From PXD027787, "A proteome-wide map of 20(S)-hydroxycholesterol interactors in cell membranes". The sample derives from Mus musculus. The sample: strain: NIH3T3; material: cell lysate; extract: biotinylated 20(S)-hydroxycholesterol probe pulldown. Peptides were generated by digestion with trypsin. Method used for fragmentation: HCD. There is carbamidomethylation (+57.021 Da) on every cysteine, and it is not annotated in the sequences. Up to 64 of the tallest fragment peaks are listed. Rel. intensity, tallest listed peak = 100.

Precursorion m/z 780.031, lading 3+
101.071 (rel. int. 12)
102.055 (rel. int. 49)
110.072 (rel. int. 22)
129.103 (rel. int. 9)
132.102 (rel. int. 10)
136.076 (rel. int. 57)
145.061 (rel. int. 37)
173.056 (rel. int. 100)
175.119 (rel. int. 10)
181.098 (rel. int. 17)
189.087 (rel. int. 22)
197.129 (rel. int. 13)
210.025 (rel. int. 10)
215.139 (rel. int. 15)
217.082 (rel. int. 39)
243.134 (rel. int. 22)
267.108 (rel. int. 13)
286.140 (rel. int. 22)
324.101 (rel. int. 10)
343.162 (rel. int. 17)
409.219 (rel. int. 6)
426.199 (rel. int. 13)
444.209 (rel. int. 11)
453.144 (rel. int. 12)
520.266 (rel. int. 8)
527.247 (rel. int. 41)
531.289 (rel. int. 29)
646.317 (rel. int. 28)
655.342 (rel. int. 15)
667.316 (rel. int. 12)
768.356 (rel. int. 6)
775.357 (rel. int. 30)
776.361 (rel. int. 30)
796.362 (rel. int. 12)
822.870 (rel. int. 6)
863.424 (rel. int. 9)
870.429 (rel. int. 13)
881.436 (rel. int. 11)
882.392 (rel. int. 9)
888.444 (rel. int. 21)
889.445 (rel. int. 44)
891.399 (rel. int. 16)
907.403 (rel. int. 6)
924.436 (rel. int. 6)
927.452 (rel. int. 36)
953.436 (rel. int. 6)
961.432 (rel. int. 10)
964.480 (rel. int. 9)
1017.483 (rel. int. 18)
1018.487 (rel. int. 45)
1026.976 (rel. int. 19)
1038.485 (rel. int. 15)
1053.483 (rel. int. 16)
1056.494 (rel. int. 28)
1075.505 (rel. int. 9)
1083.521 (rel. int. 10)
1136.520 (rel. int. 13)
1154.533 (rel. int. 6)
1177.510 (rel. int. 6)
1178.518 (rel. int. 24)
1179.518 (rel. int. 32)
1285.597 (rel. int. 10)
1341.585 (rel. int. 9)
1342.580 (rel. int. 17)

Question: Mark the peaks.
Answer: 132.102 is y1; 527.247 is y4; 655.342 is y5; 870.429 is y7; 927.452 is y8; 1056.494 is y9; 1285.597 is y11; 822.870 is y14 2+; 891.399 is y15 2+; 1026.976 is y18 2+; 1083.521 is y19 2+; 173.056 is b1; 286.140 is b2; 343.162 is b3; 444.209 is b4; 924.436 is b8; 1053.483 is b9; 1154.533 is b10; 243.134 is y2-H2O; 1038.485 is y9-H2O; 882.392 is y15-H2O 2+; 426.199 is b4-H2O; 1136.520 is b10-H2O; 145.061 is a1; 197.129 is TL-H2O internal; 215.139 is TL internal; 267.108 is HE internal; 409.219 is GTLH internal; 101.071 is imm. Q; 102.055 is imm. E; 110.072 is imm. H

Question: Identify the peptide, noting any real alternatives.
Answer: [+43.0058]-ELGTLHTEETQEGSQKHEEL
Est. probability: 90%

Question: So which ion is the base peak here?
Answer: m/z 173.056 corresponds to b1, i.e. the first residue (E), charge 1+.

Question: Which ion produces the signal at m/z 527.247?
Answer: Identity of m/z 527.247: y4 - the last 4 residues (HEEL), charge 1+.

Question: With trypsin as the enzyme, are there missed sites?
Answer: No cut occurred after K16, so the count is 1.